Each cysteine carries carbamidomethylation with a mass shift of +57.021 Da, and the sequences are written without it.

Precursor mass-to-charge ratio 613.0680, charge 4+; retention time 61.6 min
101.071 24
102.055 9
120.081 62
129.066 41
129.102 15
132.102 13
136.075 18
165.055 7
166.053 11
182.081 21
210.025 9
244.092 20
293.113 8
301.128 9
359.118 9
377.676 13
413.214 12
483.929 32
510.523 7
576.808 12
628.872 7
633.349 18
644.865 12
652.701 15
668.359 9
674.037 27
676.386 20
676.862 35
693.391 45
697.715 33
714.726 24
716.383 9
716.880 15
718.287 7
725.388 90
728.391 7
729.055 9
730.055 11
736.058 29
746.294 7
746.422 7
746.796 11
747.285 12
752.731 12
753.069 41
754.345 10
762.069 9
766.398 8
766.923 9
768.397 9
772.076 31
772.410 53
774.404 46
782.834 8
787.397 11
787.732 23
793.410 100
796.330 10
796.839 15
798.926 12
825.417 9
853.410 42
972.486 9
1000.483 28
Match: AGDDAPRAVFPSIVGRPRHQGVM(+15.99), probability 98%
Formula: C105H169N35O31S
Theoretical neutral mass: 2448.2444 Da
Matched intensity: 64%
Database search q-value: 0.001
Neutral mass: 2448.243 Da
Termini: one end was not made by the enzyme
Order not fixed by the main ion series: P6-A8, V14-G21
Interpreted peaks: 793.410 is y22 3+; 725.388 is y13 2+; 120.081 is imm(F); 774.404 is y21 3+; 693.391 is y13-CH4SO 2+; 853.410 is b9; 129.066 is b2; 676.862 is y12 2+; 697.715 is y19 3+; 483.929 is y13 3+; 736.058 is y20 3+; 1000.483 is b10; 674.037 is y18 3+; 101.071 is a2; 244.092 is b3; 633.349 is y11 2+; 716.880 is y13-NH3 2+; 377.676 is b8 2+; 576.808 is y10 2+; 644.865 is y12-CH4SO 2+; 798.926 is y14 2+; 166.053 is y1; 754.345 is b8; 359.118 is b4; 716.383 is y13-H2O 2+; 766.923 is y14-CH4SO 2+; 102.055 is y1-CH4SO; 729.055 is b21 3+; 762.069 is b22 3+; 668.359 is y12-NH3 2+; 825.417 is a9; 972.486 is a10

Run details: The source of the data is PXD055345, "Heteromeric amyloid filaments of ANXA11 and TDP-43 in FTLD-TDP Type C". Taxon: Homo sapiens. Recorded for this sample: material: prefrontal cortex, sarkosyl-insoluble filament extract; clinical group: FTLD-TDP type C; extract: sarkosyl-insoluble, chymotrypsin digest; fraction: 1. Enzyme used for proteolysis: chymotrypsin. Instrument used: Q Exactive Plus. Fragmentation used: HCD.